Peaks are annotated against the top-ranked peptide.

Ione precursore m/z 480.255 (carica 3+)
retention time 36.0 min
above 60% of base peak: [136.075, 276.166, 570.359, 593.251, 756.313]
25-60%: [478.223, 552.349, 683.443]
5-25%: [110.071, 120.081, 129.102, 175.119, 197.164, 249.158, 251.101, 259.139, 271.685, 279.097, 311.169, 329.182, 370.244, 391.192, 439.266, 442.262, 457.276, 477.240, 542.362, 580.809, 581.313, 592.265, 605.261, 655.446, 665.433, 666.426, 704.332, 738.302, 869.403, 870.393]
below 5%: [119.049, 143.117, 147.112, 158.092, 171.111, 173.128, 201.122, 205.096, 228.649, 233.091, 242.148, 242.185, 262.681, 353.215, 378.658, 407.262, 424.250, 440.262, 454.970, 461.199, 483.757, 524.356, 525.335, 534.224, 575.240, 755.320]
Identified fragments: y1 at 175.119 | y2 at 276.166 | y3 at 391.192 | y4 at 478.223 | y5 at 593.251 | y6 at 756.313 | y6(2+) at 378.658 | y7 at 869.403 | b2 at 242.185 | b3 at 370.244 | b4 at 457.276 | b5 at 570.359 | b6 at 683.443 | y1-NH3 at 158.092 | y2-NH3 at 259.139 | y4-NH3 at 461.199 | y5-H2O at 575.240 | y6-H2O at 738.302 | b3-NH3 at 353.215 | b4-H2O at 439.266 | b5-H2O at 552.349 | b6-H2O at 665.433 | a5 at 542.362 | a6 at 655.446 | internal-SI-CO at 173.128 | internal-SI at 201.122 | internal-LQ at 242.148 | internal-YD-CO at 251.101 | internal-YD at 279.097 | internal-LQS-H2O at 311.169 | internal-LQS at 329.182 | internal-LQSI at 442.262 | Y immonium at 136.075
ID: KLQSIIYDSN(deam)TR
P(correct): 99%
Theoretical neutral mass: 1437.7464 Da; Matched intensity: 82%; Protein: MORC family CW-type zinc finger protein 1 (MORC1, Q86VD1); Protein positions: 884-895; Protein's organism: Homo sapiens; Precursor neutral mass: 1437.743 Da; Residues the ladder does not order: K1-L2

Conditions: The sample analysed here came from Homo sapiens. The digestion used trypsin. Fragmentation technique: HCD.